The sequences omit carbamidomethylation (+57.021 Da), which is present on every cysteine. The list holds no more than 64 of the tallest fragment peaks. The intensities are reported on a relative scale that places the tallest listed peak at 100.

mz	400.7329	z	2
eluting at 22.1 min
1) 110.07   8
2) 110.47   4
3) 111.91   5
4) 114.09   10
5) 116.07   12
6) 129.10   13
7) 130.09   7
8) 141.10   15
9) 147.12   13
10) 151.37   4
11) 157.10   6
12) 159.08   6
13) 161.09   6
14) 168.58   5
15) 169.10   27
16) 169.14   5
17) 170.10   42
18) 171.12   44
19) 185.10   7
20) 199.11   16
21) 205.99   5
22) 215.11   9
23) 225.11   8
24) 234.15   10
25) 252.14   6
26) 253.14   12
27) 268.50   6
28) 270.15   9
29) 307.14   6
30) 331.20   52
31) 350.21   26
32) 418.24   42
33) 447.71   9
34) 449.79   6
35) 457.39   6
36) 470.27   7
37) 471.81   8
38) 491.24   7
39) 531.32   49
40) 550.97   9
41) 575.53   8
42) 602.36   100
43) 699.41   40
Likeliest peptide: TPAISPSK, probability 0.99
PTMs: none
Calculated mass: 799.4440 Da
Precursor mass error: +9.1 ppm
Share of listed intensity explained: 70%
Backbone bonds with an ion: 7 of 7
Taxon: Homo sapiens
Observed mass: 799.451 Da
Explained peaks:
y1-18: 129.10
y1-17: 130.09
int PA-28: 141.10
y1: 147.12
int SP-28: 157.10
int PA: 169.10
a2: 171.12
int SP: 185.10
b2: 199.11
y2: 234.15
b3-18: 252.14
b3: 270.15
y3: 331.20
y7^2: 350.21
y4: 418.24
b5: 470.27
y5: 531.32
y6: 602.36
y7: 699.41

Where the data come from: Sample organism: Homo sapiens. Note that fragmentation was by HCD.